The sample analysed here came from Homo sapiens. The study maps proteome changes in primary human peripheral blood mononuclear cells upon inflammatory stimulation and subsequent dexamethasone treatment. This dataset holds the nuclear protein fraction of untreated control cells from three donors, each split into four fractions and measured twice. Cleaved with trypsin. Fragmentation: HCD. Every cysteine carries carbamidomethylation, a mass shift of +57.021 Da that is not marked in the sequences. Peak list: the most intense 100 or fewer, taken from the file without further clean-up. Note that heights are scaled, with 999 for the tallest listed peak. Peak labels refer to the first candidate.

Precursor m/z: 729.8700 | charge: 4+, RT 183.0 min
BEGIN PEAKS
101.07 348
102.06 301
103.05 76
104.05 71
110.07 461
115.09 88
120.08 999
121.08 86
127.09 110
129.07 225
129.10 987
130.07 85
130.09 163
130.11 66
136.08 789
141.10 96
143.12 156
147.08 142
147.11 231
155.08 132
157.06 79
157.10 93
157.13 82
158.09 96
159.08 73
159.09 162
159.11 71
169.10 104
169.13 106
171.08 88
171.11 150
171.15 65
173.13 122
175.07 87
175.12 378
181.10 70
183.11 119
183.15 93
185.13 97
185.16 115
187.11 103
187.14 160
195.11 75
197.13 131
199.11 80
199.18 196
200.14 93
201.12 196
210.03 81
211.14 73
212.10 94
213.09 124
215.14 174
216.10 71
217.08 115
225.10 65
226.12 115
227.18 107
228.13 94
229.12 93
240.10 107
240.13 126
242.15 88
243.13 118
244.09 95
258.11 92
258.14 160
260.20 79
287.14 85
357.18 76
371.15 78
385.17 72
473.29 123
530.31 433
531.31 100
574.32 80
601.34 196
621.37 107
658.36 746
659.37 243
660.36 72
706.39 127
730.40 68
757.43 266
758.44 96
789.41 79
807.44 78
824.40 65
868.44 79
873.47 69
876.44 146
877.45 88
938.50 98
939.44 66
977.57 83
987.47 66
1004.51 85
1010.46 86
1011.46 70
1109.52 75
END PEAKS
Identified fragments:
175.12: y1 +R
473.29: y5
530.31: y6 +G
601.34: y7 +A
658.36: y8 +G
757.43: y9 +V
187.11: b2 +VS
158.09: y1-NH3
876.44: y18-NH3++
169.10: b2-H2O
371.15: b4-H2O
159.11: a2
228.13: int. VGA
242.15: int. AGL
287.14: int. SAQ
101.07: imm Q
102.06: imm E
110.07: imm H
120.08: imm F
136.08: imm Y
121.08: imm F isotope
531.31: y6 isotope
659.37: y8 isotope
758.44: y9 isotope
Sequence: VSDSISAQYPVVDHEFDAVVVGAGGAGLR selected as M+1 90%
PTMs: none; Bond coverage: 7 of 28; Protein match: Succinate dehydrogenase [ubiquinone] flavoprotein subunit, mitochondrial (SDHA, P31040)